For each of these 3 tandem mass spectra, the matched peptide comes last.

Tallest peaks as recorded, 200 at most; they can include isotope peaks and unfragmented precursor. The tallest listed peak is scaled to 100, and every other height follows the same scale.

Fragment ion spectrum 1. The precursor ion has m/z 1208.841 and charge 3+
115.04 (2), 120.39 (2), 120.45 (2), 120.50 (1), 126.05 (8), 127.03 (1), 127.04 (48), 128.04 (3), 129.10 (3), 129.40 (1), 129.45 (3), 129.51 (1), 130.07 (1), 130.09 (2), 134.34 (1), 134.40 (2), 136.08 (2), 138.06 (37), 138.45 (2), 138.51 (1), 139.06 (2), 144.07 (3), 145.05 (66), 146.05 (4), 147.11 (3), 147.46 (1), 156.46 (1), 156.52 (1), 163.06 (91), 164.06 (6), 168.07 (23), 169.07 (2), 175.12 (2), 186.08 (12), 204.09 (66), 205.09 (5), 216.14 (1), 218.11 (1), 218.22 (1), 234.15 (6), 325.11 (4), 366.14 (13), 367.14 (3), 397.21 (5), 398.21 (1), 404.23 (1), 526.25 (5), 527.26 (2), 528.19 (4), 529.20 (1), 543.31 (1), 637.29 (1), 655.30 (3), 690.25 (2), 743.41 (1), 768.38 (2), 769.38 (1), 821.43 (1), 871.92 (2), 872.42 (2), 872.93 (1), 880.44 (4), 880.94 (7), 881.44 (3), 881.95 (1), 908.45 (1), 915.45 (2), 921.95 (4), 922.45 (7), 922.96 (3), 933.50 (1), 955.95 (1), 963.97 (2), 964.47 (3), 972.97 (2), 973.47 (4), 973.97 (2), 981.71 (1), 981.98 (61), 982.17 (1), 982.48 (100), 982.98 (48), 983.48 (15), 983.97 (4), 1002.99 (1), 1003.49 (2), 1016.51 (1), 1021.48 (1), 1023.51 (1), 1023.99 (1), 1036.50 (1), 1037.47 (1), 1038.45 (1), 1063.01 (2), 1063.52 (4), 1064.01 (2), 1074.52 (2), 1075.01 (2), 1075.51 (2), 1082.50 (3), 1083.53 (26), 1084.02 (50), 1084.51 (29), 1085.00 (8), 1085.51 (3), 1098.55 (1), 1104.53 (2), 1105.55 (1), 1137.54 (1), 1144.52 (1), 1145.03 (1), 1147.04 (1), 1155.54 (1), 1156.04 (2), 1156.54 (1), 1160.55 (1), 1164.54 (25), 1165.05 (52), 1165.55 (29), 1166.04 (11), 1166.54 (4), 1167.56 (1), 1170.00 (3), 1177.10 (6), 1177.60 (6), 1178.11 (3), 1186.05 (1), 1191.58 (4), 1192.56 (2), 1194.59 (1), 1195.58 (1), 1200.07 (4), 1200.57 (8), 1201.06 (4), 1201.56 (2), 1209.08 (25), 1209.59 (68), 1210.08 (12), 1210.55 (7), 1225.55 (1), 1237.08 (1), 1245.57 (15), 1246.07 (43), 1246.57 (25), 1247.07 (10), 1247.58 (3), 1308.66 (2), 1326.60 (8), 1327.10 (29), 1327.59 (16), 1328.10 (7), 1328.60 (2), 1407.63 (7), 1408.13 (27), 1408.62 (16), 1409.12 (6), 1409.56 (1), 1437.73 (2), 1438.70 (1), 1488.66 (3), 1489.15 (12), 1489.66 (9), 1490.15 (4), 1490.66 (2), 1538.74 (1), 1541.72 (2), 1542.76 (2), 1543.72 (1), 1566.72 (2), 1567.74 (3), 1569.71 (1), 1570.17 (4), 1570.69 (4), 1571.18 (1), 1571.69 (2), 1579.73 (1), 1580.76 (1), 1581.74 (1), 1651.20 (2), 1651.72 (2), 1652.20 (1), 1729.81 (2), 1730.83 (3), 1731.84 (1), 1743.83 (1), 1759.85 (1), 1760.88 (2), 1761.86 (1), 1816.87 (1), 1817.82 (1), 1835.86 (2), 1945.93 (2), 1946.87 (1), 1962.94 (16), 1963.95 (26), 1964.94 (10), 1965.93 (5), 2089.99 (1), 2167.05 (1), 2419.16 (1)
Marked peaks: 147.11 -> y1 | 234.15 -> y2 | 397.21 -> y3 | 526.25 -> y4 | 655.30 -> y5 | 768.38 -> y6 | 915.45 -> y7 | 129.10 -> y1-H2O | 130.09 -> y1-NH3 | 216.14 -> y2-H2O | 138.06 -> HexNAc fragment oxonium | 144.07 -> HexNAc fragment oxonium | 168.07 -> HexNAc-2H2O oxonium | 186.08 -> HexNAc-H2O oxonium | 204.09 -> HexNAc oxonium | 366.14 -> HexHexNAc oxonium | 528.19 -> Hex2HexNAc oxonium | 880.44 -> Y0²⁺ | 981.98 -> Y1²⁺ | 1083.53 -> Y2²⁺ | 1164.54 -> Y3²⁺ | 1245.57 -> Y4²⁺ | 1326.60 -> Y5²⁺ | 1759.85 -> Y0 | 1962.94 -> Y1 | 136.08 -> Y immonium | 139.06 -> HexNAc fragment oxonium isotope | 169.07 -> HexNAc-2H2O oxonium isotope | 205.09 -> HexNAc oxonium isotope | 367.14 -> HexHexNAc oxonium isotope | 398.21 -> y3 isotope | 527.26 -> y4 isotope | 769.38 -> y6 isotope | 880.94 -> Y0²⁺ isotope | 881.44 -> Y0²⁺ 2nd isotope | 881.95 -> Y0²⁺ 3rd isotope | 982.48 -> Y1²⁺ isotope | 982.98 -> Y1²⁺ 2nd isotope | 983.48 -> Y1²⁺ 3rd isotope | 1165.05 -> Y3²⁺ isotope | 1165.55 -> Y3²⁺ 2nd isotope | 1166.04 -> Y3²⁺ 3rd isotope | 1246.07 -> Y4²⁺ isotope | 1246.57 -> Y4²⁺ 2nd isotope | 1247.07 -> Y4²⁺ 3rd isotope | 1963.95 -> Y1 isotope | 1964.94 -> Y1 2nd isotope | 1965.93 -> Y1 3rd isotope
Candidate: SRLWN(+1864.63)STFLEEYSK (90%)
Calculated mass: 3623.4919 Da
Intensity explained: 48%

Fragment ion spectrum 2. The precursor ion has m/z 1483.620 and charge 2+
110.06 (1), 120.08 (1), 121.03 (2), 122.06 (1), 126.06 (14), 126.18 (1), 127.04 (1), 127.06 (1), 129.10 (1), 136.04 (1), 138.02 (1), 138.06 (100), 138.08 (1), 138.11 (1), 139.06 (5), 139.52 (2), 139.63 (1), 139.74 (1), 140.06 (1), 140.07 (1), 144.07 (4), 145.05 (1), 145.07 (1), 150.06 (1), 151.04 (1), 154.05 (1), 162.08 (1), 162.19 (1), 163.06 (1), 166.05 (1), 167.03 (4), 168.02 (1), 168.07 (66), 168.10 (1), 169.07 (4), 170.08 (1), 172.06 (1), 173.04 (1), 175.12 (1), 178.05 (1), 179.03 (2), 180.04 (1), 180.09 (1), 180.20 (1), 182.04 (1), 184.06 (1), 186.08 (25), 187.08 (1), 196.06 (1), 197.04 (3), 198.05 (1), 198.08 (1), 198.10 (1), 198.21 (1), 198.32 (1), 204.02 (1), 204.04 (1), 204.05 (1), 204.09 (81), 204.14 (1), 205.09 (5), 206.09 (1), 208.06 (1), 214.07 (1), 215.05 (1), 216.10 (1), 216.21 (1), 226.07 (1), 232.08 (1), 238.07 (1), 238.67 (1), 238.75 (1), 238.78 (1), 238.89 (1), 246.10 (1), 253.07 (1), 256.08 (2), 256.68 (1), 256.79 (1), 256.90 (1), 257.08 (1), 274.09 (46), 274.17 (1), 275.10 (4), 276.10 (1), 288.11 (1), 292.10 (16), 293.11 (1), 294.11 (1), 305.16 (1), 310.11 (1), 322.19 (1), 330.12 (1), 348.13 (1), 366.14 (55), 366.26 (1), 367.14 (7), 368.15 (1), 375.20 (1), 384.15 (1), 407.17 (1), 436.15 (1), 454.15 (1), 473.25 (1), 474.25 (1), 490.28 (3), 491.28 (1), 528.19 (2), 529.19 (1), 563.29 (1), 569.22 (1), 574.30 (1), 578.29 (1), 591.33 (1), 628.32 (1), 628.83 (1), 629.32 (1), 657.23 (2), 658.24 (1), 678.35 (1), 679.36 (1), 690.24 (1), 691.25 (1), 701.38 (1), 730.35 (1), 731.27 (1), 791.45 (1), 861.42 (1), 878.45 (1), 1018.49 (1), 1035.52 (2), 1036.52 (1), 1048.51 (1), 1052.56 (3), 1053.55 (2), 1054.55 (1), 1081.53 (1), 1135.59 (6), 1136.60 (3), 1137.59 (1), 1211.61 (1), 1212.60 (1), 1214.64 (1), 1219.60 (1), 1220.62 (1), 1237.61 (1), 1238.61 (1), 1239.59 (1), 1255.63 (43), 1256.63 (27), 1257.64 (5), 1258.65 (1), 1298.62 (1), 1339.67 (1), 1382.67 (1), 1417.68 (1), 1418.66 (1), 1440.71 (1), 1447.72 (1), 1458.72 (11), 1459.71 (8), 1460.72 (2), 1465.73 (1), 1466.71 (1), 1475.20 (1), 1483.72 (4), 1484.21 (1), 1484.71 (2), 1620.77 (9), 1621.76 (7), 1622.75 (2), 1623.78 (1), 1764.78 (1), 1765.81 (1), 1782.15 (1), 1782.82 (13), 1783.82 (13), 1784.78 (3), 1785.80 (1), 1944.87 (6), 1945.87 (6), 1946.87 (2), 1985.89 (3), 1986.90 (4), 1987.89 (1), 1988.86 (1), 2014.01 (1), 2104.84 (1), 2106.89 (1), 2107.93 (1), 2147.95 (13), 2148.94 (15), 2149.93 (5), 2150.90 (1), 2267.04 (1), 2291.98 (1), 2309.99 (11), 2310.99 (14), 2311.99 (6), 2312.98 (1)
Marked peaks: 175.12 -> y1 | 490.28 -> y4 | 678.35 -> y6 | 138.06 -> HexNAc fragment oxonium | 144.07 -> HexNAc fragment oxonium | 168.07 -> HexNAc-2H2O oxonium | 186.08 -> HexNAc-H2O oxonium | 204.09 -> HexNAc oxonium | 274.09 -> NeuAc-H2O oxonium | 292.10 -> NeuAc oxonium | 366.14 -> HexHexNAc oxonium | 528.19 -> Hex2HexNAc oxonium | 657.23 -> HexHexNAcNeuAc oxonium | 1052.56 -> Y0 | 1255.63 -> Y1 | 1458.72 -> Y2 | 1620.77 -> Y3 | 1782.82 -> Y4 | 1944.87 -> Y5 | 139.06 -> HexNAc fragment oxonium isotope | 145.07 -> HexNAc fragment oxonium isotope | 169.07 -> HexNAc-2H2O oxonium isotope | 187.08 -> HexNAc-H2O oxonium isotope | 205.09 -> HexNAc oxonium isotope | 275.10 -> NeuAc-H2O oxonium isotope | 276.10 -> NeuAc-H2O oxonium 2nd isotope | 293.11 -> NeuAc oxonium isotope | 367.14 -> HexHexNAc oxonium isotope | 368.15 -> HexHexNAc oxonium 2nd isotope | 491.28 -> y4 isotope | 529.19 -> Hex2HexNAc oxonium isotope | 658.24 -> HexHexNAcNeuAc oxonium isotope | 679.36 -> y6 isotope | 1053.55 -> Y0 isotope | 1054.55 -> Y0 2nd isotope | 1256.63 -> Y1 isotope | 1257.64 -> Y1 2nd isotope | 1258.65 -> Y1 3rd isotope | 1459.71 -> Y2 isotope | 1460.72 -> Y2 2nd isotope | 1621.76 -> Y3 isotope | 1783.82 -> Y4 isotope | 1945.87 -> Y5 isotope | 1946.87 -> Y5 2nd isotope
Candidate: FN(+1913.68)ISTPAFR (90%)
Calculated mass: 2965.2221 Da
Intensity explained: 77%

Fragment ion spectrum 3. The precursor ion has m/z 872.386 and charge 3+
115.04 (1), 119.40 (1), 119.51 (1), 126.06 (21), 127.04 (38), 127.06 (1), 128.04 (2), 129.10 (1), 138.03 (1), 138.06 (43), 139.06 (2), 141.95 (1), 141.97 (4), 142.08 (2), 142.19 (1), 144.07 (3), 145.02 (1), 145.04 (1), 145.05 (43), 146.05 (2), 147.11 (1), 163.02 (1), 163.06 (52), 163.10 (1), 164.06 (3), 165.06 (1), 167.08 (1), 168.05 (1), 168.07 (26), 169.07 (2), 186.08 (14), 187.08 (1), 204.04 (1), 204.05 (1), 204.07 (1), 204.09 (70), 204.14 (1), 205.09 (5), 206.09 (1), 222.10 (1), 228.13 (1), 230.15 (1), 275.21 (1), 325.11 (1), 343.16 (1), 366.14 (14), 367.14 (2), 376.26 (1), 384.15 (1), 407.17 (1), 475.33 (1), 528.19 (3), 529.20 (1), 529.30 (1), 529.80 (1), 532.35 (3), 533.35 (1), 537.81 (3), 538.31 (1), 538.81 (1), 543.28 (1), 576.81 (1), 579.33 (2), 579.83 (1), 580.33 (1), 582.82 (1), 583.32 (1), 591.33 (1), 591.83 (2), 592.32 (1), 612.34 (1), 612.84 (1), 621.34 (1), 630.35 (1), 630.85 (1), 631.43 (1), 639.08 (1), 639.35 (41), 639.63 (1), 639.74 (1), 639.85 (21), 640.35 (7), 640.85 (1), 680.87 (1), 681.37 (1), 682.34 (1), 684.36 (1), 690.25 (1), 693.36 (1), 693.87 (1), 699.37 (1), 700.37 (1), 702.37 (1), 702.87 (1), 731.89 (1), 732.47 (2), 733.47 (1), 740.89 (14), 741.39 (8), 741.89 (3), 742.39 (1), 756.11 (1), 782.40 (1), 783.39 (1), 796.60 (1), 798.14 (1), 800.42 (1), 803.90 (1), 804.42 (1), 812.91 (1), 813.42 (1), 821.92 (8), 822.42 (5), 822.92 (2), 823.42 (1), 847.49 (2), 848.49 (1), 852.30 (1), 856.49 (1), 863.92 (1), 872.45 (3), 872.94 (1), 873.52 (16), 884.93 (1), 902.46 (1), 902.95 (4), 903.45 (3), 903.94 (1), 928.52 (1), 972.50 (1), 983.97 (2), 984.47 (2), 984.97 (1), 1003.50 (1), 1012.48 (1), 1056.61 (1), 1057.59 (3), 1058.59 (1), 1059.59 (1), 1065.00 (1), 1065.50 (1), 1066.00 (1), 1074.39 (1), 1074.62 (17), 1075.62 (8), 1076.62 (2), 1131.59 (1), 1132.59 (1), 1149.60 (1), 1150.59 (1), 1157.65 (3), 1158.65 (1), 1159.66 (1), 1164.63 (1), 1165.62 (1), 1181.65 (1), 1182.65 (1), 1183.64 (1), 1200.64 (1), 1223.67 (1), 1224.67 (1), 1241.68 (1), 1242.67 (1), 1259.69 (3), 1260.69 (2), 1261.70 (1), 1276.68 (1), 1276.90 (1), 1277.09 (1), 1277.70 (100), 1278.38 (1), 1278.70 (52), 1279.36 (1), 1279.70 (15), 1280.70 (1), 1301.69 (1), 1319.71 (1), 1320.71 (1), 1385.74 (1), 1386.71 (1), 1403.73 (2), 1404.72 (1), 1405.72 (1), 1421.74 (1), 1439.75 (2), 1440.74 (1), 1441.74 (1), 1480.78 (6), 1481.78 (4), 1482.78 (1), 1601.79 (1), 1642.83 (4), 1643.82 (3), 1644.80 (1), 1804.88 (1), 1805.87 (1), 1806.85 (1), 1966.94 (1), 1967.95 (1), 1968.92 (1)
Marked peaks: 376.26 -> y3 | 532.35 -> y5 | 732.47 -> y7 | 847.49 -> y8 | 129.10 -> y1-H2O | 138.06 -> HexNAc fragment oxonium | 144.07 -> HexNAc fragment oxonium | 168.07 -> HexNAc-2H2O oxonium | 186.08 -> HexNAc-H2O oxonium | 204.09 -> HexNAc oxonium | 366.14 -> HexHexNAc oxonium | 528.19 -> Hex2HexNAc oxonium | 537.81 -> Y0²⁺ | 639.35 -> Y1²⁺ | 740.89 -> Y2²⁺ | 821.92 -> Y3²⁺ | 902.95 -> Y4²⁺ | 983.97 -> Y5²⁺ | 1074.62 -> Y0 | 1277.70 -> Y1 | 1480.78 -> Y2 | 1642.83 -> Y3 | 1804.88 -> Y4 | 230.15 -> int TK | 139.06 -> HexNAc fragment oxonium isotope | 169.07 -> HexNAc-2H2O oxonium isotope | 187.08 -> HexNAc-H2O oxonium isotope | 205.09 -> HexNAc oxonium isotope | 206.09 -> HexNAc oxonium 2nd isotope | 367.14 -> HexHexNAc oxonium isotope | 529.20 -> Hex2HexNAc oxonium isotope | 533.35 -> y5 isotope | 538.31 -> Y0²⁺ isotope | 538.81 -> Y0²⁺ 2nd isotope | 639.85 -> Y1²⁺ isotope | 640.35 -> Y1²⁺ 2nd isotope | 640.85 -> Y1²⁺ 3rd isotope | 733.47 -> y7 isotope | 741.39 -> Y2²⁺ isotope | 741.89 -> Y2²⁺ 2nd isotope | 742.39 -> Y2²⁺ 3rd isotope | 822.42 -> Y3²⁺ isotope | 822.92 -> Y3²⁺ 2nd isotope | 823.42 -> Y3²⁺ 3rd isotope | 848.49 -> y8 isotope | 903.45 -> Y4²⁺ isotope | 903.94 -> Y4²⁺ 2nd isotope | 984.47 -> Y5²⁺ isotope | 984.97 -> Y5²⁺ 2nd isotope | 1075.62 -> Y0 isotope | 1076.62 -> Y0 2nd isotope | 1278.70 -> Y1 isotope | 1279.70 -> Y1 2nd isotope | 1280.70 -> Y1 3rd isotope | 1481.78 -> Y2 isotope | 1482.78 -> Y2 2nd isotope | 1643.82 -> Y3 isotope | 1805.87 -> Y4 isotope
Candidate: LN(+1540.53)DTVGVTKK (90%)
Calculated mass: 2614.1366 Da
Intensity explained: 66%

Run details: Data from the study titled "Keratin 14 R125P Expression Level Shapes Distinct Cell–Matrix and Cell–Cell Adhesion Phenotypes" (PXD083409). The origin of the sample is Homo sapiens. Sample conditions: material: integrin adhesion complexes from keratinocytes; time: 72 h culture; extract: DTBP-crosslinked integrin adhesion complex isolation, in-gel trypsin digestion. Peptides were produced with trypsin as the protease. Spectrometer: Q Exactive HF.